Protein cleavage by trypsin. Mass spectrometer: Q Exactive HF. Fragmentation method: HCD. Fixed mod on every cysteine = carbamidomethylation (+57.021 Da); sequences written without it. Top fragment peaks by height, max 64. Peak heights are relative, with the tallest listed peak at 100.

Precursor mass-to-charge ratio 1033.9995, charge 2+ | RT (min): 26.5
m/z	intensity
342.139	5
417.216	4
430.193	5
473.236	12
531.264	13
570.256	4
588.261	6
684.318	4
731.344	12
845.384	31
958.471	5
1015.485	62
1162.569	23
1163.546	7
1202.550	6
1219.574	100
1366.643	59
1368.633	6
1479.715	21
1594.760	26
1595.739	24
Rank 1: ASSNLDLFGFGINAENNQR
Assignment confidence: confident, 99%
Elemental formula: C88H135N27O31
Error: +1.3 ppm
Bonds covered: 11 of 18
Neutral mass: 2065.984 Da
Stretches of unproven order: A1-L5, A14-E15, N17-R19
Peak assignments: {"y3": 417.22, "y4": 531.26, "y6": 731.34, "y7": 845.38, "y8": 958.47, "y9": 1015.49, "y10": 1162.57, "y11": 1219.57, "y12": 1366.64, "y13": 1479.72, "y14": 1594.76, "b5": 473.24, "b6": 588.26, "y11-NH3": 1202.55, "b4-H2O": 342.14, "b6-H2O": 570.26, "b7-NH3": 684.32, "int. SNLD": 430.19}